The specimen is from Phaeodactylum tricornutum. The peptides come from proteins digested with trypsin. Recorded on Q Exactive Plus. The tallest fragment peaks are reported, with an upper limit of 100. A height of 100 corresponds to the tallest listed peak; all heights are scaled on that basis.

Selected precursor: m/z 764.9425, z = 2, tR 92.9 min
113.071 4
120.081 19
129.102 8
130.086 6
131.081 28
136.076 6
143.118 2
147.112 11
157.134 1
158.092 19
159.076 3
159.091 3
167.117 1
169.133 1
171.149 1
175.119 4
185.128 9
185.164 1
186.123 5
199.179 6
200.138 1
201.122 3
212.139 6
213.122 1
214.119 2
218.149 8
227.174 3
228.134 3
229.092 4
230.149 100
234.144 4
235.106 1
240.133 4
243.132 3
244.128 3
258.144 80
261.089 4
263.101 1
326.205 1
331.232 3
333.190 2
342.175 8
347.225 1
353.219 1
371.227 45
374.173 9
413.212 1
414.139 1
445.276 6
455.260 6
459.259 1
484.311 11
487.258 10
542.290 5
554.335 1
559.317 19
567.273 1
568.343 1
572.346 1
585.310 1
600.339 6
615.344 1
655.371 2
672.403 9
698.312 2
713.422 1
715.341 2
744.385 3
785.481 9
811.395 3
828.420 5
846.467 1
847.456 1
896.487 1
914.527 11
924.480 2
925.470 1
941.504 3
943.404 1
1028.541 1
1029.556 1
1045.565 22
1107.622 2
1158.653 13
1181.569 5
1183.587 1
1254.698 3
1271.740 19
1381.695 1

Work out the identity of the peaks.
y1 = 147.112 | y2 = 218.149 | y3 = 331.232 | y4 = 445.276 | y5 = 559.317 | y6 = 672.403 | y7 = 785.481 | y8 = 914.527 | y9 = 1045.565 | y10 = 1158.653 | y11 = 1271.740 | b1 = 159.076 | b2 = 258.144 | b3 = 371.227 | b4 = 484.311 | y1-H2O = 129.102 | y1-NH3 = 130.086 | y2-H2O = 200.138 | y2-NH3 = 201.122 | y5-NH3 = 542.290 | y6-NH3 = 655.371 | y9-NH3 = 1028.541 | y11-NH3 = 1254.698 | b2-H2O = 240.133 | b3-H2O = 353.219 | a1 = 131.081 | a2 = 230.149 | internal IA-CO = 157.134 | internal IA = 185.128 | internal LI-CO = 199.179 | internal LI = 227.174 | internal IN = 228.134 | internal NN = 229.092 | internal EL = 243.132 | internal ME = 261.089 | internal INN = 342.175 | internal IME = 374.173 | internal NNIA = 413.212 | internal LINN = 455.260 | internal LIME = 487.258

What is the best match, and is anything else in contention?
(cam)-TVLIMELINNIAK
Assignment confidence: 85%
Competing matches: none

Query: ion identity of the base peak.
The ion a2 accounts for m/z 230.149: the first 2 residues (TV), charge 1+, minus CO.